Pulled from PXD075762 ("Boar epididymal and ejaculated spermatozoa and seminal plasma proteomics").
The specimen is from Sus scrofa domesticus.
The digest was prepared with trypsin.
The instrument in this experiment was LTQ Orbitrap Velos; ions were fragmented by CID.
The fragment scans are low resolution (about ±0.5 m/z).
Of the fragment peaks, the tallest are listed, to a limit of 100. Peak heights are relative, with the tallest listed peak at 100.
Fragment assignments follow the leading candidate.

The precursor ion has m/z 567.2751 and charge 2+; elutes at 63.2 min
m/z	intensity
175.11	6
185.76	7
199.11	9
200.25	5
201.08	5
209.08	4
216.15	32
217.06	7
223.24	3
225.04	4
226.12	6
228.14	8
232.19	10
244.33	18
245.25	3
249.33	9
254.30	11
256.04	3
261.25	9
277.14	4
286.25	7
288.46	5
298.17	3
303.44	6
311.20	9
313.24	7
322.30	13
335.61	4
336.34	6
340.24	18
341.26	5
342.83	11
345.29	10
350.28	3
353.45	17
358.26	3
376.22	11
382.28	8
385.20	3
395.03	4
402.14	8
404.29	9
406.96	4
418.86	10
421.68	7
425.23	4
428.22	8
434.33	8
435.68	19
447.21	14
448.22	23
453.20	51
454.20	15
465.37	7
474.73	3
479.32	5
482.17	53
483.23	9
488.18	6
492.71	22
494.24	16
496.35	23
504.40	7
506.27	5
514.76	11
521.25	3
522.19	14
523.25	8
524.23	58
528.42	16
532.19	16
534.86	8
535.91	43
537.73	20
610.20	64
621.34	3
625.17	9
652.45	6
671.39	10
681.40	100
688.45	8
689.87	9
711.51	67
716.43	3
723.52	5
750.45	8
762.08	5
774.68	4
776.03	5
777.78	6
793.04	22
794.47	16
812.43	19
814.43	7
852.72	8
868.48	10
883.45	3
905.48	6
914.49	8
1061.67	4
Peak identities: y_1 = 175.11; y_2 = 322.30; b_3 = 340.24; y_7^2 = 447.21; b_4 = 453.20; b_4+i = 454.20; y_3 = 482.17; y_3+i = 483.23; b_5-H2O = 506.27; b_5 = 524.23; y_4 = 610.20; b_6 = 652.45; y_5 = 681.40; y_6 = 794.47; b_7 = 812.43
Potential peptides:
  [-17.0265]-QEVLAQC[+57.0215]FR - 0.99
Mass error: +1.9 ppm | Measured neutral mass: 1132.536 Da | Order taken from the database: Q1-E2